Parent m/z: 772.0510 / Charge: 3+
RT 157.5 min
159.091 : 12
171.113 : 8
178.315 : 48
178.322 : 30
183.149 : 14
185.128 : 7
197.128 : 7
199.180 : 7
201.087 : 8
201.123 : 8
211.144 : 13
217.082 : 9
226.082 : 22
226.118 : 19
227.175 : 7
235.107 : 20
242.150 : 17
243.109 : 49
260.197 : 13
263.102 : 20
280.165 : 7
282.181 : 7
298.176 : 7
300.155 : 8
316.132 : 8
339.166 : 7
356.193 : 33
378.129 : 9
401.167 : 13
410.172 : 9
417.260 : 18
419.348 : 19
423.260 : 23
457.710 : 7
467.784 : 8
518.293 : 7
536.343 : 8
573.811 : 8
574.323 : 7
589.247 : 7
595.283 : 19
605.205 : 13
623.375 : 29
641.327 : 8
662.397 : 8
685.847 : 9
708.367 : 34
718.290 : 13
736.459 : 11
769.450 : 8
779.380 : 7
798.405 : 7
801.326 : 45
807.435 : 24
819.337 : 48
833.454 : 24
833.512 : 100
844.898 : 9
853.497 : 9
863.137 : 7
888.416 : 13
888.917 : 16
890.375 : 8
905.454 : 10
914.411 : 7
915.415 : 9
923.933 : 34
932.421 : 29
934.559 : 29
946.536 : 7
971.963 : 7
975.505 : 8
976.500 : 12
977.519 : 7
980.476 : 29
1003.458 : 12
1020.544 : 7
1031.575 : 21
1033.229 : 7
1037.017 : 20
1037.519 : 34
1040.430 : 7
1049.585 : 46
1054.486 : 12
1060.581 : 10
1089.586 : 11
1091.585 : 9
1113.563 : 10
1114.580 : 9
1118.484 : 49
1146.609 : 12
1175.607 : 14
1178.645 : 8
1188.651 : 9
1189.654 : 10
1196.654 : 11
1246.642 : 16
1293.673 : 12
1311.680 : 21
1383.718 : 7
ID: IPM(ox)AC(cam)ETLADFDTPLSIYLK
Conf.: 0.99
Modified residues: oxidation on M3 and carbamidomethylation on C5; Error: +1.7 ppm; Intensity explained: 42%; Cleavages seen: 15 of 19; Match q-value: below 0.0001; Residues the ladder does not order: I1-P2, M3-C5, L19-K20
Annotated peaks: 833.512: y7, 1118.484: b10, 819.337: b7, 1049.585: y9, 801.326: b7-H2O, 934.559: y8, 623.375: y5, 932.421: b8, 423.260: y3, 1311.680: y11, 1031.575: y9-H2O, 417.260: y7(2+), 183.149: a2, 605.205: internal PM(ox)AC(cam)E, 718.290: b6, 260.197: y2, 211.144: b2, 1054.486: b10-CH4SO, 1293.673: y11-H2O, 1003.458: b9, 1196.654: y10, 736.459: y6, 378.129: internal DFD, 536.343: y4, 1178.645: y10-H2O, 467.784: y8(2+), 316.132: internal PM(ox)A, 300.155: internal LAD, 914.411: b8-H2O, 589.247: b5, 574.323: internal PLSIY, 280.165: internal PLS-H2O, 298.176: internal PLS

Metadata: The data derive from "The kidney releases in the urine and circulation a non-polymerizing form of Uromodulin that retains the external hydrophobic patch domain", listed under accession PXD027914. Sample details: organism: Homo sapiens; method: Orbitrap Fusion Lumos, trypsin digest, EThcD. Protease used: trypsin. Note that fragmentation was by HCD.